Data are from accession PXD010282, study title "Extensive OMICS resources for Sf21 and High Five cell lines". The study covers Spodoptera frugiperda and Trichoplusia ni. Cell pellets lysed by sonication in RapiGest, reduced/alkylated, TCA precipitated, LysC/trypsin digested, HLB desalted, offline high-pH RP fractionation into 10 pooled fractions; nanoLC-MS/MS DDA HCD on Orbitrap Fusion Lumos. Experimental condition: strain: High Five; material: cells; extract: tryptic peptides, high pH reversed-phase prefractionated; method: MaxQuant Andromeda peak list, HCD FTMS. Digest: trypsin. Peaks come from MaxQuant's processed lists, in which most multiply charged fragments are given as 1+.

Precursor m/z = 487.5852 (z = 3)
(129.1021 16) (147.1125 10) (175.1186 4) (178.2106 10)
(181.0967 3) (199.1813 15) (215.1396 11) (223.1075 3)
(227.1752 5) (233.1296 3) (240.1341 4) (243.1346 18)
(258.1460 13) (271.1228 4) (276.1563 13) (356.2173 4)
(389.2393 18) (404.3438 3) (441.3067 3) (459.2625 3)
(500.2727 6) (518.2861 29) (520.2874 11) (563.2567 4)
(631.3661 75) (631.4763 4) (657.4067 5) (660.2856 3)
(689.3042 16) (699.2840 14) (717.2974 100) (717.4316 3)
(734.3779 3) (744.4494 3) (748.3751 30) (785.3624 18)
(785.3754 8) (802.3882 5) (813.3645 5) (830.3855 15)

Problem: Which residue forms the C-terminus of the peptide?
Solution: That is lysine (K).

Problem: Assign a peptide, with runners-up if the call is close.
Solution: MREENGIIEIEK (0.99)

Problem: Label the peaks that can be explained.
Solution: y(1)-H2O (129.1021) | y(1) (147.1125) | internal II-CO (199.1813) | internal IE-CO (215.1396) | internal II (227.1752) | internal IE (243.1346) | y(2)-H2O (258.1460) | b(2)-NH3 (271.1228) | y(2) (276.1563) | internal IIE (356.2173) | y(3) (389.2393) | y(4)-H2O (500.2727) | y(4) (518.2861) | y(5) (631.3661) | b(5) (660.2856) | a(6) (689.3042) | b(6)-H2O (699.2840) | b(6) (717.2974) | y(6) (744.4494) | a(7) (802.3882) | b(7)-NH3 (813.3645) | b(7) (830.3855)

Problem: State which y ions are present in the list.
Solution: y1, y2, y3, y4, y5 and y6.

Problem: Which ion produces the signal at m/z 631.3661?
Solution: m/z 631.3661 is due to y(5), that is, the last 5 residues (IEIEK), charge 1+.

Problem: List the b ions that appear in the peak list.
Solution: b5, b6 and b7.

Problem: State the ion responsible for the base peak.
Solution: The peak at m/z 717.2974 is b(6): the first 6 residues (MREENG), charge 1+.